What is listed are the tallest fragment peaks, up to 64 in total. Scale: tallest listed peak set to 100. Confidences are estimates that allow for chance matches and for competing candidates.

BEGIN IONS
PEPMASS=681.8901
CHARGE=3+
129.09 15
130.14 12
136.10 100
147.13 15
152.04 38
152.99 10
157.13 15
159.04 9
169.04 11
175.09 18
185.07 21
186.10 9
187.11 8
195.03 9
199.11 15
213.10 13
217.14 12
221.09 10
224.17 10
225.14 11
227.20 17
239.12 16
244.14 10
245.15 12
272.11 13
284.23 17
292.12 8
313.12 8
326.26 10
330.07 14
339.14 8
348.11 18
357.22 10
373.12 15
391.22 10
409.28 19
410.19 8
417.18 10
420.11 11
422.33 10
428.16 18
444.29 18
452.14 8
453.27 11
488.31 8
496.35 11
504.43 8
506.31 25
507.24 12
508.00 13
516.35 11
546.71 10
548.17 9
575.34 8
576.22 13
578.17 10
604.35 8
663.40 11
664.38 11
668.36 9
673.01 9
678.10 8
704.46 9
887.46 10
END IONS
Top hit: THST(ph)SS(ph)S(ph)IGSGES(ph)PFSR (doubtful) / THSTS(ph)S(ph)S(ph)IGSGES(ph)PFSR (doubtful) / THST(ph)SSS(ph)IGS(ph)GES(ph)PFSR (doubtful) / THST(ph)S(ph)SS(ph)IGSGES(ph)PFSR (doubtful)
These differ only in where the modification sits.
Precursor neutral mass: 2042.648 Da
Labelled peaks for the leading candidate: {"175.09": "y1", "409.28": "y3", "506.31": "y4", "239.12": "b2", "326.26": "b3", "157.13": "y1-18", "244.14": "y2-18", "391.22": "y3-18", "488.31": "y4-18", "575.34": "y5-98", "704.46": "y6-98", "221.09": "b2-18", "576.22": "b5-18"}

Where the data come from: Origin (species): Mus musculus. These spectra were measured on Orbitrap Fusion Lumos. Fragment tolerance: 0.5 m/z.